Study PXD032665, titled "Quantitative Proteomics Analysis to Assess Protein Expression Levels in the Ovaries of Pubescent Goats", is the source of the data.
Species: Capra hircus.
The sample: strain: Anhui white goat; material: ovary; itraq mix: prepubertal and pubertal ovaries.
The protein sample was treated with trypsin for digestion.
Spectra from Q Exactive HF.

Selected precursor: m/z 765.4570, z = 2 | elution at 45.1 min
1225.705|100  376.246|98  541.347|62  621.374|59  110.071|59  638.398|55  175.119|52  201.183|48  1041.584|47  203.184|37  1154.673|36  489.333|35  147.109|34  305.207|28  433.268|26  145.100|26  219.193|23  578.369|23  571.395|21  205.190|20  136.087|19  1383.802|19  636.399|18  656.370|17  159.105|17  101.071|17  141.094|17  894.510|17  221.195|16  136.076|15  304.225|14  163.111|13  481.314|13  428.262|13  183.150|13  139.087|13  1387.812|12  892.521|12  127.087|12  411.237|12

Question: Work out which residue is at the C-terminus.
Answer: Residue: arginine (R).

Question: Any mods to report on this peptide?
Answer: Yes, it carries an iTRAQ 8-plex tag on the N-terminus.

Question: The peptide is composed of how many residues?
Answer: 11 residues in total.

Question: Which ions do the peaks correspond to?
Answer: 175.119 [y1], 541.347 [y5], 638.398 [y6], 894.510 [y8], 1041.584 [y9], 1154.673 [y10], 376.246 [b1], 489.333 [b2], 636.399 [b3], 892.521 [b5], 621.374 [y6-NH3], 101.071 [imm. Q]

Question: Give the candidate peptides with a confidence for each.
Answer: [+304.2054]-AIFQQPPIGVR (98%)

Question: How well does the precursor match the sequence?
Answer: Computed m/z 765.4589, giving -2.5 ppm error.

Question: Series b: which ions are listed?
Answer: b1, b2, b3 and b5.